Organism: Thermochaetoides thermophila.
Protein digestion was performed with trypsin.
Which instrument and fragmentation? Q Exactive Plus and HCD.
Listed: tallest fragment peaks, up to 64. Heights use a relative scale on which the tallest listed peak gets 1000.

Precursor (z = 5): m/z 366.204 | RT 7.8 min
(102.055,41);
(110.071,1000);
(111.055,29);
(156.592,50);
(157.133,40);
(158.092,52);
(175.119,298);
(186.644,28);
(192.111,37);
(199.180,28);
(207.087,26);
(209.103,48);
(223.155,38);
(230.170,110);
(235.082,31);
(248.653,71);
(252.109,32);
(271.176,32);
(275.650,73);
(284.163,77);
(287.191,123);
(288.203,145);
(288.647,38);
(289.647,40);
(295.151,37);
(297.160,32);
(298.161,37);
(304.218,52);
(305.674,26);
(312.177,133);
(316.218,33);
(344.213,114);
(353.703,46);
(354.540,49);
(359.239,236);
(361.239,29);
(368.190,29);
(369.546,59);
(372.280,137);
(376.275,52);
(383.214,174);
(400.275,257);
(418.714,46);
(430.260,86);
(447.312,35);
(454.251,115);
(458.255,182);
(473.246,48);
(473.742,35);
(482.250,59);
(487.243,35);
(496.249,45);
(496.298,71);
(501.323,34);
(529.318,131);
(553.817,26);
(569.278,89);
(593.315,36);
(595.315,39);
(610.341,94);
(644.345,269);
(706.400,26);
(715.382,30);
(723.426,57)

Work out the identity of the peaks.
110.071  imm(H)
175.119  y1
359.239  y3
458.255  b2
288.203  y2
344.213  b1
230.170  tag ion
610.341  y5
430.260  a2
496.298  y4
248.653  y4++
723.426  y6
158.092  y1-NH3
209.103  HA internal
418.714  b6-H2O++
353.703  y6-NH3++
496.249  b7++
289.647  b3-NH3++
595.315  b3
298.161  b3++
593.315  y5-NH3
487.243  b7-H2O++
316.218  a1
271.176  y2-NH3
297.160  y5-NH3++
252.109  NH internal
368.190  b5-H2O++
305.674  y5++
706.400  y6-NH3

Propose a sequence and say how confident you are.
(+229.16)-NNHTGTHILNHALR, 99%

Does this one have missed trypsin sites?
None.

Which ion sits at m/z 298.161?
m/z 298.161, ion b3++, the first 3 residues (NNH), charge 2+.

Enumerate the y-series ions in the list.
y1, y2, y3, y4, y5 and y6.